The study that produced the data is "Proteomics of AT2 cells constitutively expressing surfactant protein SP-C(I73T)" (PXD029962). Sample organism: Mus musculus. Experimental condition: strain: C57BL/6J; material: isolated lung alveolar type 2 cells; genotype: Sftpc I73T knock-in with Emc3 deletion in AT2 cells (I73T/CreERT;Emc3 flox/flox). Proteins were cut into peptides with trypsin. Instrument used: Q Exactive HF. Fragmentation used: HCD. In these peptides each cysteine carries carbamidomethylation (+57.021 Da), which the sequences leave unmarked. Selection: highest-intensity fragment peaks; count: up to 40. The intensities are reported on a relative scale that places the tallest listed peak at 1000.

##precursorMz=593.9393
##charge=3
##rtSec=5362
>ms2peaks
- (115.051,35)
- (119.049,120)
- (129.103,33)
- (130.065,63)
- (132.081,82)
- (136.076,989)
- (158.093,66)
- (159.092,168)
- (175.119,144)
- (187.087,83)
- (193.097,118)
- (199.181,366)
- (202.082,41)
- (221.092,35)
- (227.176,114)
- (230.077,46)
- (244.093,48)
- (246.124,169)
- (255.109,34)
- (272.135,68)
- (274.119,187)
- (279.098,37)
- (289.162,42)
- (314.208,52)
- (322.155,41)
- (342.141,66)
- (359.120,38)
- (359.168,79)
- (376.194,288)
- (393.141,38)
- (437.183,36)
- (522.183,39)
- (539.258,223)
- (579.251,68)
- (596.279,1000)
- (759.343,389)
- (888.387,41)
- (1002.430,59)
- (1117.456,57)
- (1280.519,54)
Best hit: LISWYDNEYGYSNR
Confidence: very high, 99%
Also possible: none
Modifications: none; Elemental formula: C81H110N20O26; Mass error: +3.4 ppm; Matched intensity: 90%; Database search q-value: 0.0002; Residues whose order the peaks leave open: none
Annotation: 136.076 imm. Y, 158.093 y1-NH3, 159.092 imm. W, 175.119 y1, 193.097 int YG-CO, 199.181 a2, 202.082 int SN, 221.092 int YG, 227.176 b2, 230.077 int DN, 244.093 int NE, 246.124 int SW-CO, 272.135 y2-NH3, 274.119 int SW, 279.098 int YD, 289.162 y2, 314.208 b3, 359.120 int DNE, 359.168 y3-NH3, 376.194 y3, 393.141 int YDN, 437.183 int SWY, 522.183 int YDNE, 539.258 y4, 579.251 y5-NH3, 596.279 y5, 759.343 y6, 888.387 y7, 1002.430 y8, 1117.456 y9, 1280.519 y10